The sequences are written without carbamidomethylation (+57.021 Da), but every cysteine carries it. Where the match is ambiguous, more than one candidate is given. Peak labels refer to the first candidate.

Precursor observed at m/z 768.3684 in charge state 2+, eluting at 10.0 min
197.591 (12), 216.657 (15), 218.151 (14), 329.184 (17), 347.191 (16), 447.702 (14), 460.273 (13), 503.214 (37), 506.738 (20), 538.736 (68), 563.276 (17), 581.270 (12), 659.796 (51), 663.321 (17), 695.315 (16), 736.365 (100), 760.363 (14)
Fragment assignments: y2 (218.15) | y3 (347.19) | y4 (460.27) | b8++ (503.21) | b9++ (538.74) | b11++ (659.80) | b12++ (695.32) | y3-H2O (329.18) | precursor-CH4SO++ (736.37)
Putative peptide: RYSEGM[Oxidation]HQAIEAK
Conf.: fairly confident
Mods: oxidation on M6
Elemental formula: C64H102N20O22S
Precursor error: +1.6 ppm
Explained intensity: 73%
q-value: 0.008
Source protein: Protein translocase subunit SecA (secA, Q0RR55)
Precursor neutral mass: 1534.722 Da

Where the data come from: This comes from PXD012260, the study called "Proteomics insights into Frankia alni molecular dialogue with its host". Species of origin: Frankia alni ACN14a. Sample conditions: strain: ACN14a. Digestion: trypsin. What were the spectra measured on? Q Exactive.